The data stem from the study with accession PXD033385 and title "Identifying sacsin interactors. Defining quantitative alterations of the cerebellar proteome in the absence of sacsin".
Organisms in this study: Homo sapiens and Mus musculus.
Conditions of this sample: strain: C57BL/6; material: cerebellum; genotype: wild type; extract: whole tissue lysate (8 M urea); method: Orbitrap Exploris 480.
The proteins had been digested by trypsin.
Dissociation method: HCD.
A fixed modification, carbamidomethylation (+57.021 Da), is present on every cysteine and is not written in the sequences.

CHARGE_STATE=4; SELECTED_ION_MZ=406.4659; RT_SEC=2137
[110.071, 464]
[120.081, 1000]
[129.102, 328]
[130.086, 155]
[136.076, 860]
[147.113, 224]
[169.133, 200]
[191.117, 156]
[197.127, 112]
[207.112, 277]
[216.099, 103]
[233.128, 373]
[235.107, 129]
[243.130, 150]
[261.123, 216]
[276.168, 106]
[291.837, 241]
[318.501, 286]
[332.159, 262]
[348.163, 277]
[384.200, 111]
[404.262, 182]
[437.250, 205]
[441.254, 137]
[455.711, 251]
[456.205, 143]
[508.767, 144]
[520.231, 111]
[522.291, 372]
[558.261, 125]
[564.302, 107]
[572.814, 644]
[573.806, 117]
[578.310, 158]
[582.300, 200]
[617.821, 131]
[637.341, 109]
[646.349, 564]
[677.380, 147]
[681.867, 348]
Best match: PYAFTARPWETRK (99%)
Modified residues: none
Error: -1.2 ppm
Intensity explained: 60%
Bonds covered: 6 of 12
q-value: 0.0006
Precursor neutral mass: 1621.834 Da
Order not shown by the fragments: P1-Y2, A6-E10, T11-R12
Fragment annotation: [(120.081, "imm(F)"), (129.102, "y1-H2O"), (130.086, "y1-NH3"), (136.076, "imm(Y)"), (147.113, "y1"), (207.112, "internal YA-CO"), (233.128, "a2"), (235.107, "internal YA"), (261.123, "b2"), (332.159, "b3"), (404.262, "y3"), (522.291, "y8 2+"), (564.302, "y9-NH3 2+"), (572.814, "y9 2+"), (637.341, "y10-H2O 2+"), (646.349, "y10 2+"), (681.867, "y11 2+")]